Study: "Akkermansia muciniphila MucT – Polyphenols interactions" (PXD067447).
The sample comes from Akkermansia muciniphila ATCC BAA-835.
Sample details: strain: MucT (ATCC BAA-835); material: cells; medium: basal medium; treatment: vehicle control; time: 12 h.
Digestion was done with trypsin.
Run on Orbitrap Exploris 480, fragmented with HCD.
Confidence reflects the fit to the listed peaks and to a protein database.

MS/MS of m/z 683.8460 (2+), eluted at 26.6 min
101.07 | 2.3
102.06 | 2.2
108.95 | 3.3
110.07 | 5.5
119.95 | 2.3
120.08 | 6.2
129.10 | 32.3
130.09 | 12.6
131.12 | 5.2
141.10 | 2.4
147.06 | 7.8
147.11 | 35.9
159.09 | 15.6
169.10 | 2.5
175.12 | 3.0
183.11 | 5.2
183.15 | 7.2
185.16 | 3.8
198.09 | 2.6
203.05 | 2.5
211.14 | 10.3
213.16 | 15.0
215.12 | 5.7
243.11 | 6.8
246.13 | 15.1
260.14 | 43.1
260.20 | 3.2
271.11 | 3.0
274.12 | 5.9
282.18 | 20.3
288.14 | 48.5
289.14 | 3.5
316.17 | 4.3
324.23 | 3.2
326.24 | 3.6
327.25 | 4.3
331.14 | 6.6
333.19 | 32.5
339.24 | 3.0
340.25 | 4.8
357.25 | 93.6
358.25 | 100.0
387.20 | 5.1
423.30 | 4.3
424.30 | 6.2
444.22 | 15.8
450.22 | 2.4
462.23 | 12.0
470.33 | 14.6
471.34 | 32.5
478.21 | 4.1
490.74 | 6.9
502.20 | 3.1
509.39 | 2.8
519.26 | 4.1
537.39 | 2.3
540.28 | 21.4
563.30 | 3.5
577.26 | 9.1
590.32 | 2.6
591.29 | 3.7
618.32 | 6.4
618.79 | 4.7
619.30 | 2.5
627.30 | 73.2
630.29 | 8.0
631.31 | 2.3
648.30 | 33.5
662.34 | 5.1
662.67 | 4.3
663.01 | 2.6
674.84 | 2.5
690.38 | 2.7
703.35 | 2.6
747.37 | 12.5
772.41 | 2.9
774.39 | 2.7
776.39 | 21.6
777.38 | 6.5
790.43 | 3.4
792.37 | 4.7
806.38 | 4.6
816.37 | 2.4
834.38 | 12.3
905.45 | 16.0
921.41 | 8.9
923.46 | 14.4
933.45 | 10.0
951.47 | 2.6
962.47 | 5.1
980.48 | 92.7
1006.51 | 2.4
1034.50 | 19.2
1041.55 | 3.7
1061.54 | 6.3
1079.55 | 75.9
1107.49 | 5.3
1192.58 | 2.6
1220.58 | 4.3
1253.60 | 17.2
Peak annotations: E immonium at 102.06, F immonium at 120.08, y1-18 at 129.10, y1-17 at 130.09, y1 at 147.11, W immonium at 159.09, internal C(pam)V-28 at 246.13, a2 at 260.14, internal C(pam)V at 274.12, b2 at 288.14, y2-17 at 316.17, internal C(pam)VG at 331.14, y2 at 333.19, b3 at 387.20, b4 at 444.22, y3 at 462.23, internal C(pam)VGF at 478.21, y8^2 at 490.74, internal ADEW at 502.20, y9^2 at 540.28, y4 at 577.26, y10-17^2 at 618.79, y10^2 at 627.30, y5-18 at 630.29, y5 at 648.30, precursor-18^2 at 674.84, y6 at 776.39, b7 at 790.43, b8 at 905.45, y7 at 923.46, y8-18 at 962.47, y8 at 980.48, b9 at 1034.50, y9-18 at 1061.54, y9 at 1079.55, a10 at 1192.58, b10 at 1220.58, y10 at 1253.60
First choice: IC(pam)VGFKADEWK
Estimated probability: 90%
Modified residues: propionamide on C2 | Theoretical neutral mass: 1365.6751 Da | Mass error: +1.7 ppm | Matched intensity: 58% | Bonds covered: 10 of 10 | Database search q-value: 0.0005 | From protein: Arsenate reductase and related (Amuc_0237, B2UMD1) | Protein positions: 104-114 | Taxon: Akkermansia muciniphila | Neutral mass: 1365.677 Da | Stretches of unproven order: none